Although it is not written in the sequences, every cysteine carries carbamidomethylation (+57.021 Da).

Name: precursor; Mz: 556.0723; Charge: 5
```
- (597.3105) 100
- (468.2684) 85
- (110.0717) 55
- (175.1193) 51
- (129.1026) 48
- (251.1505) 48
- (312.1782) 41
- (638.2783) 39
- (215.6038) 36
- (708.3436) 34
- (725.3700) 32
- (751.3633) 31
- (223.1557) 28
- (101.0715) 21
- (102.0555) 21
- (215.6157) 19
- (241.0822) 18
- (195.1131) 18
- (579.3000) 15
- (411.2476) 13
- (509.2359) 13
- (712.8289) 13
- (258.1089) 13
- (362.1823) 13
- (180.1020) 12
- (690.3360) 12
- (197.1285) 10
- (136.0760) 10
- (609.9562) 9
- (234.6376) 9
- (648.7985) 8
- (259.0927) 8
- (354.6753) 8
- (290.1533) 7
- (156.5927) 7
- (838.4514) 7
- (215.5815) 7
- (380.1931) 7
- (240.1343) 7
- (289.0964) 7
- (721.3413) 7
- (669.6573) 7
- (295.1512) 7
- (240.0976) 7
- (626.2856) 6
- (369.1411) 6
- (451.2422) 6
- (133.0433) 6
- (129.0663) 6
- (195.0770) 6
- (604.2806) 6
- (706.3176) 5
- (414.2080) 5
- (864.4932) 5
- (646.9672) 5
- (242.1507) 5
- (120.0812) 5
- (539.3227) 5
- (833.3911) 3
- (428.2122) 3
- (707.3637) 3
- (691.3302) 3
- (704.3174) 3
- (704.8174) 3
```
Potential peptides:
1. HLEEELKCQEQKEEQLQEGVHR | 99%
Molecular formula: C115H186N36O42S; Monoisotopic mass: 2775.3246 Da; Error: +0.2 ppm; Share of listed intensity explained: 76%; Cleavages seen: 15 of 21; Precursor neutral mass: 2775.325 Da
Fragment matches:
ion	m/z
y1 +R	175.12
y2 +H	312.18
y2++	156.59
y3 +V	411.25
y4 +G	468.27
y4++	234.64
y5 +E	597.31
y6 +Q	725.37
y7 +L	838.45
b2 +HL	251.15
b3 +E	380.19
b4 +E	509.24
b5 +E	638.28
b6 +L	751.36
b10++	648.80
b11++ +Q	712.83
b14+++ +KEE	604.28
b15+++ +Q	646.97
y2-NH3	295.15
y4-NH3	451.24
y5-H2O	579.30
y5-H2O++	290.15
y6-H2O	707.36
y6-NH3	708.34
y6-NH3++	354.68
b3-H2O	362.18
b11-NH3++	704.32
a2	223.16
int(QE-H2O)	240.10
int(EE-H2O)	241.08
int(QL)	242.15
int(QE)	258.11
int(EE)	259.09
int(CQ)	289.10
int(LQEG)	428.21
imm. Q	101.07
imm. E	102.06
imm. H	110.07
imm. C(cam)	133.04
b11-NH3++ 13C	704.82

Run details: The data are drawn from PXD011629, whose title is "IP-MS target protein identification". Conditions of this sample: material: SDS-PAGE gel band of immunoprecipitate; treatment: immunoprecipitation with monoclonal antibody; extract: antibody pull-down, in-gel digest. Enzyme used for proteolysis: trypsin. Peptides were fragmented with HCD.